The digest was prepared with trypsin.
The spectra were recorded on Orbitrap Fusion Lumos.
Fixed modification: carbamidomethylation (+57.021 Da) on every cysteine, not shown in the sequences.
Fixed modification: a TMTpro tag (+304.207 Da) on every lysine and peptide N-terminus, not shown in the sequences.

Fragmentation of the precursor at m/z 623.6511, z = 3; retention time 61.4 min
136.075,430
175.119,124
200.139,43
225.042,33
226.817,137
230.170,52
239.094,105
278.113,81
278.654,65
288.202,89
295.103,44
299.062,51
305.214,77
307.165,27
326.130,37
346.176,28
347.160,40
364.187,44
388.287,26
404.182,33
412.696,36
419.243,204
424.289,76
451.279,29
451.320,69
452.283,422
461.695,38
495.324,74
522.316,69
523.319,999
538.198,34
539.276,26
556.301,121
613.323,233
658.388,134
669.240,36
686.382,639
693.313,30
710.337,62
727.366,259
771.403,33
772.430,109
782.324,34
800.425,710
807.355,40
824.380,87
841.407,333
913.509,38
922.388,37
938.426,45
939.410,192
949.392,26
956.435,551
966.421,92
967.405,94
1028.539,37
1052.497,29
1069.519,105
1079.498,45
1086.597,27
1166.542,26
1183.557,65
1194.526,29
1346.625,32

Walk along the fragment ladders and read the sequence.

Converting the precursor at m/z 623.6511 (3+) to neutral mass gives 1867.931 Da.

y ions, from the C-terminus, starting at water plus a proton (19.018):
y1 175.119: +156.101 = R
y2 288.202: +113.083 = L/I
y3 419.243: +131.041 = M
y4 556.301: +137.058 = H
y5 613.323: +57.022 = G
y6 727.366: +114.043 = N
y7 841.407: +114.041 = N
y8 956.435: +115.028 = tentatively D
y9 1069.519: +113.084 = L/I
y10 1183.557: +114.038 = N
y11 1346.625: +163.068 = Y
Whole peptide (MH+) minus the last y ion: 522.31 = a gap, perhaps A + F, after taking off the terminal +304.21

b ions: N-terminus first, starting mass one proton (1.007):
b1 452.283: +451.276 = F with the terminal +304.21
b2 523.319: +71.036 = A
b3 686.382: +163.063 = Y
b4 800.425: +114.043 = N
b5 913.509: +113.084 = L/I
b6 1028.539: +115.030 = tentatively D

Result: FAYNL[115.030]NNGHMLR, incomplete where a mass is shown. L = Leu or Ile.

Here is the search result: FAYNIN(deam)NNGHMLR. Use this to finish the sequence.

115.030 Da is N(deam), whose residues add up to 115.027.
The peptide's calculated mass is 1867.932 Da.

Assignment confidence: very high, 99%
Matched peaks: Y immonium = 136.08, y1 = 175.12, internal-YN = 278.11, y4 2+ = 278.65, y2 = 288.20, whole tag = 305.21, y5 2+ = 307.17, internal-GHM = 326.13, y6 2+ = 364.19, y7-NH3 2+ = 412.70, y3 = 419.24, a1 = 424.29, b1 = 452.28, a2 = 495.32, b2 = 523.32, y4-NH3 = 539.28, y4 = 556.30, y5 = 613.32, a3 = 658.39, b3 = 686.38, y6-NH3 = 710.34, y6 = 727.37, a4 = 772.43, b4 = 800.43, y7-NH3 = 824.38, y7 = 841.41, b5 = 913.51, y8-NH3 = 939.41, y8 = 956.44, b6 = 1028.54, y9-NH3 = 1052.50, y9 = 1069.52, y10-NH3 = 1166.54, y10 = 1183.56, y11 = 1346.63